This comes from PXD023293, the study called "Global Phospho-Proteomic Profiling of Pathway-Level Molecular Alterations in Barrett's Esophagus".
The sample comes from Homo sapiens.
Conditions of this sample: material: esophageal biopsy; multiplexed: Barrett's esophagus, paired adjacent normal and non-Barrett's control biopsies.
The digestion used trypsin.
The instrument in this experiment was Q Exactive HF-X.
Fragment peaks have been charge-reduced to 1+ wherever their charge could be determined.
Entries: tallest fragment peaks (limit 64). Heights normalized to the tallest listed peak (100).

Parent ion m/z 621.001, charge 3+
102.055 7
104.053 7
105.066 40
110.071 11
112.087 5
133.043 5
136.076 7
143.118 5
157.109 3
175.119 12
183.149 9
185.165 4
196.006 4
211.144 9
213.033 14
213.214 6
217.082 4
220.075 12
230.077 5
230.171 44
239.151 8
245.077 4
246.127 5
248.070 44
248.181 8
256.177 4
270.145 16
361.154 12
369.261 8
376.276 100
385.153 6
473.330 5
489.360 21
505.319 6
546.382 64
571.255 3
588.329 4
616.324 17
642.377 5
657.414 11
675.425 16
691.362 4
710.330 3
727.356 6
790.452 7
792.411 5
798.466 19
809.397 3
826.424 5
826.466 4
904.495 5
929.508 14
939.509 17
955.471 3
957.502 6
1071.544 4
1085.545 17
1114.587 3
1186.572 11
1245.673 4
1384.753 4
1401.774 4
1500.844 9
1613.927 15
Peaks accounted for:
y1 +K[TMT6plex]: 376.276
y2 +L: 489.360
y3 +G: 546.382
y4 +E: 675.425
y5 +D: 790.452
y6 +N: 904.495
y9 +PLM: 1245.673
y10 +R: 1401.774
y11 +V: 1500.844
y12 +L: 1613.927
b2 +SC[Carbamidomethyl]: 248.070
b3 +L: 361.154
b5 +VR: 616.324
b7 +PL: 826.466
b8 +M: 957.502
b9 +N: 1071.544
b10 +D: 1186.572
y4-H2O: 657.414
y10-NH3: 1384.753
y12-H2O^2: 798.466
a2: 220.075
a5: 588.329
a8: 929.508
int(PL-CO): 183.149
int(PL): 211.144
int(DE-CO): 217.082
int(ND): 230.077
int(DE): 245.077
int(VR): 256.177
int(LVR): 369.261
int(PLMND): 571.255
immonium E: 102.055
immonium M: 104.053
immonium R-NH3: 112.087
immonium C(cam): 133.043
whole tag: 230.171
Best candidate: SC[Carbamidomethyl]LVRPLMNDEGLK[TMT6plex]
Confidence in the match: secure
Chemical formula: C76[13C]4H138N21[15N]O24S2
Cleavages seen: 11 of 13
Source protein: Aldehyde dehydrogenase, dimeric NADP-preferring (ALDH3A1, P30838)
Protein positions: 427-440
Protein's organism: Homo sapiens
Neutral mass: 1859.981 Da